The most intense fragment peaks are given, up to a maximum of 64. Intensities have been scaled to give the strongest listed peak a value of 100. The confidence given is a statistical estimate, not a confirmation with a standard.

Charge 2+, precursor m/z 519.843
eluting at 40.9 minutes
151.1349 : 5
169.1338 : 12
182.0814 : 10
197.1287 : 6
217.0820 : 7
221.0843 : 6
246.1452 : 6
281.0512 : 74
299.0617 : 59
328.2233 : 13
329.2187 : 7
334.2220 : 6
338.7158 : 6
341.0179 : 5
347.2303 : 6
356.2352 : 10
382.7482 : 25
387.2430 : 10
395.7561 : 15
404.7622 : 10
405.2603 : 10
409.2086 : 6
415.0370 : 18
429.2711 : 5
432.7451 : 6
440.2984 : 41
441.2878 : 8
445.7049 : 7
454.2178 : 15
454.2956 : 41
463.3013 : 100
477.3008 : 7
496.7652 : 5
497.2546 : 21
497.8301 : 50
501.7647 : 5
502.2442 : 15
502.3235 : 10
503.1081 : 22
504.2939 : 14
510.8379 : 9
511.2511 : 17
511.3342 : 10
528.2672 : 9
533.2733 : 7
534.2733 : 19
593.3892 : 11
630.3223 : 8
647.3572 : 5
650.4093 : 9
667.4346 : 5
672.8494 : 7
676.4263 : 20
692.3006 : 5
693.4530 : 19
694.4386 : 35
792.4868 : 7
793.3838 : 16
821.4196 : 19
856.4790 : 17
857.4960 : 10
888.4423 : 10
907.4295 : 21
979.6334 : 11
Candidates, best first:
* RRAILTPVL (prob. 0.99)
PTMs: none; Formula: C47H87N15O11; Monoisotopic mass: 1037.6709 Da; Bond coverage: 4 of 8; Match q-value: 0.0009; Protein: Intermembrane lipid transfer protein VPS13B (VPS13B, Q7Z7G8); Position in protein: 1682-1690; Precursor neutral mass: 1037.671 Da
Fragment annotation:
b8^2 454.30
b6-NH3 694.44
b6-H2O 693.45
b7-H2O^2 395.76
y3 328.22
b5-NH3 593.39
parent-NH3^2 511.33
b6^2 356.24
b7^2 404.76
parent-H2O^2 510.84
b6-H2O^2 347.23
y4 429.27
Probable second peptide in the scan: GRTLSDYNI (2+), giving y2 246.15, y3 409.21, b6 630.32, b7 793.38, b8 907.43

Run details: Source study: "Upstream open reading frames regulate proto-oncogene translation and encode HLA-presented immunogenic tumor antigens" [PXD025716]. Material from Homo sapiens was analysed. Experimental condition: material: CD34-enriched hematopoietic progenitor cells from mobilized blood; clinical group: benign (no hematological malignancy); extract: HLA class I peptides (W6/32 immunoaffinity); method: nano-LC-MS/MS, Orbitrap Fusion Lumos, CID, positive. Data were acquired on peptides that had not been treated with a protease. Precursor fragmentation: CID.